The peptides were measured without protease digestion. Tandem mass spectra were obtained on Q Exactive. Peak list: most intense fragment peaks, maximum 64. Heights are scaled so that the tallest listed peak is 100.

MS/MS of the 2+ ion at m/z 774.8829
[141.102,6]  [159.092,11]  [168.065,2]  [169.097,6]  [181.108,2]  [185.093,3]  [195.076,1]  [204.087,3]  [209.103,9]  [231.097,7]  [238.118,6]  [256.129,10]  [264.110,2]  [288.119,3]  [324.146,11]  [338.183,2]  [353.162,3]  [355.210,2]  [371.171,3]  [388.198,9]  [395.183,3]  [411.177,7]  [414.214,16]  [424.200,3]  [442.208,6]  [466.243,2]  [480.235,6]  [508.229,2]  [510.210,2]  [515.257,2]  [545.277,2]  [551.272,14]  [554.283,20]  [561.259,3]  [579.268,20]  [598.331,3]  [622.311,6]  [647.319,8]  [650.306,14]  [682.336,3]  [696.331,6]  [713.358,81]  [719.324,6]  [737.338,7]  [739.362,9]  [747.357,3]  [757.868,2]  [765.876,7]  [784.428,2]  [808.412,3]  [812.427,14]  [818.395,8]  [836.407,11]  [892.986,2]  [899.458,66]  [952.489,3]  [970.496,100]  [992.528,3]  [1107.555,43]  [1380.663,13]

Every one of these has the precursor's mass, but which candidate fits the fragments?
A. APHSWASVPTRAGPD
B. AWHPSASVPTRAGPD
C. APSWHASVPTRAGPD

C: APSWHASVPTRAGPD. Matched b and y ions stand at 15 for A, 13 for B and 19 for C.

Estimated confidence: 0.99
Explained peaks:
* 141.102 = a2
* 159.092 = Imm-W
* 169.097 = b2
* 181.108 = internal HA-CO
* 185.093 = internal PS
* 209.103 = internal HA
* 231.097 = y2
* 238.118 = b3-H2O
* 256.129 = b3
* 288.119 = y3
* 324.146 = internal WH
* 353.162 = internal PSW-H2O
* 355.210 = internal PTR
* 371.171 = internal PSW
* 395.183 = internal WHA
* 411.177 = internal SWH
* 414.214 = a4
* 424.200 = b4-H2O
* 442.208 = b4
* 508.229 = internal PSWH
* 515.257 = y5
* 545.277 = y11-H2O++
* 551.272 = a5
* 554.283 = y11++
* 561.259 = b5-H2O
* 579.268 = b5
* 622.311 = a6
* 647.319 = y12++
* 650.306 = b6
* 696.331 = y7-NH3
* 713.358 = y7
* 719.324 = b7-H2O
* 737.338 = b7
* 739.362 = y14++
* 765.876 = precursor-H2O++
* 808.412 = a8
* 812.427 = y8
* 818.395 = b8-H2O
* 836.407 = b8
* 899.458 = y9
* 952.489 = y10-H2O
* 970.496 = y10
* 1107.555 = y11
* 1380.663 = y13